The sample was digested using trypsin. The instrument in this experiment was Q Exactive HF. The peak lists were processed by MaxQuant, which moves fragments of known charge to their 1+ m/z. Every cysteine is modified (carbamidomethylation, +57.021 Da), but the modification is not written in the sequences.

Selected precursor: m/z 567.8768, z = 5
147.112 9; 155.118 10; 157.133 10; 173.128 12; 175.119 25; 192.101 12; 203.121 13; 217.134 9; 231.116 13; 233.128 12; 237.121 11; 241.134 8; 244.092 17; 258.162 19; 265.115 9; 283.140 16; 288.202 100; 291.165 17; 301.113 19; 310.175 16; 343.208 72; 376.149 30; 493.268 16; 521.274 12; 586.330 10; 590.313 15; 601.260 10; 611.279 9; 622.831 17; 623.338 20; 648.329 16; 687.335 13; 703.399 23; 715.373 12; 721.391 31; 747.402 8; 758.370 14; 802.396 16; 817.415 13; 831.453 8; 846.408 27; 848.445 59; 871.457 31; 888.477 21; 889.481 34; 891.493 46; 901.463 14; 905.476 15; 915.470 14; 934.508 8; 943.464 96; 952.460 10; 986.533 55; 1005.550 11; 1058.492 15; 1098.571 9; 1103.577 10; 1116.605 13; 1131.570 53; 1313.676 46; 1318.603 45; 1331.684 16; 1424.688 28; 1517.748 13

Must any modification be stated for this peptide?
No, nothing to report.

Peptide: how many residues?
Residues: 25.

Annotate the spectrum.
y1 +R = 175.119; y3 +PA = 343.208; y5 +KD = 586.330; y6 +E = 715.373; y7 +M = 846.408; y8 +P = 943.464; y9 +D = 1058.492; y10(2+) +Y = 611.279; y11 +P = 1318.603; b2 +VM = 231.116; b5 +VHR = 623.338; b8 +PQG = 905.476; b10 +PE = 1131.570; b11(2+) +L = 622.831; b12 +S = 1331.684; b14 +AD = 1517.748; b12-18 = 1313.676; a2 = 203.121; a10 = 1103.577; internal PQG = 283.140; internal DPY = 376.149; internal PMEKD = 601.260

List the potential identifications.
VMVHRPQGPELSADPYDPMEKDPAR
Match confidence: 99%
Alternative assignments: none found

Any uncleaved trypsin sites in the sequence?
The chain stayed uncut after K21, which makes 1.

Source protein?
NOC4 like (Noc4l, A0A8C2QD60), residues 403 to 427 (shared; other genes: 1).

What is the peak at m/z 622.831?
The peak at m/z 622.831 is the ion b11(2+), which here means the first 11 residues (VMVHRPQGPEL), charge 2+.

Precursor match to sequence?
Theoretical m/z 567.8769; mass error -0.1 ppm.